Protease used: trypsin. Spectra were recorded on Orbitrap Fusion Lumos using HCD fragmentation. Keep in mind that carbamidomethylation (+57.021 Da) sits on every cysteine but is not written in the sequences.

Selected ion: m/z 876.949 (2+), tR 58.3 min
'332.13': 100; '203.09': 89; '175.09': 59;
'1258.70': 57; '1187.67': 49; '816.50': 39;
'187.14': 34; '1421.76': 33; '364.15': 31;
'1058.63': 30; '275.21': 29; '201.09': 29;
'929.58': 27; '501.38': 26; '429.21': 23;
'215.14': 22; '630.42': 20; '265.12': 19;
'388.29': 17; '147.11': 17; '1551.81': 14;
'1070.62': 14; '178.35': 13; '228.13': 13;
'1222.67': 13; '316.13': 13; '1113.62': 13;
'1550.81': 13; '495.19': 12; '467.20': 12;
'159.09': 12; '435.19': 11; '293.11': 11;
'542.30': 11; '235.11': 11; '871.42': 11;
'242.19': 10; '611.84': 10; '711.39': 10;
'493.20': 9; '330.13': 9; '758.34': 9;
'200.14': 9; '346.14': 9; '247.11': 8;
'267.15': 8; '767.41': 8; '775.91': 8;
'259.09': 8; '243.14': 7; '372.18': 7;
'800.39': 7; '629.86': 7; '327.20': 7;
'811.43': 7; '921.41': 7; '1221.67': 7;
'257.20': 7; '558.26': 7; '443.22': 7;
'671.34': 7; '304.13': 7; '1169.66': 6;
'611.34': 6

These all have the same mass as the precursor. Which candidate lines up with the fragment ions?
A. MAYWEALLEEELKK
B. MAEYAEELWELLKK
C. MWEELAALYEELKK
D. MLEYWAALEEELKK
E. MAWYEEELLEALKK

B, MAEYAEELWELLKK. Matched b and y ions per candidate: 7 for A, 19 for B, 4 for C, 4 for D and 7 for E.

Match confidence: high, 99%
Assigned peaks:
147.11 y1
275.21 y2
388.29 y3
501.38 y4
630.42 y5
816.50 y6
929.58 y7
1058.63 y8
1187.67 y9
1258.70 y10
629.86 y10^2
1421.76 y11
711.39 y11^2
1550.81 y12
775.91 y12^2
811.43 y13^2
203.09 b2
332.13 b3
495.19 b4
257.20 y2-H2O
1169.66 y9-H2O
175.09 a2
304.13 a3
467.20 a4
201.09 internal AE
215.14 internal EL-CO
235.11 internal YA
242.19 internal LK
243.14 internal EL
259.09 internal EE
265.12 internal EY-CO
293.11 internal EY
316.13 internal WE
330.13 internal AEE
346.14 internal AEY-H2O
364.15 internal AEY
372.18 internal EEL
429.21 internal ELW
435.19 internal AEYA
443.22 internal AEEL
493.20 internal EYAE
542.30 internal LWEL
558.26 internal EELW
159.09 W immonium
1551.81 y12+i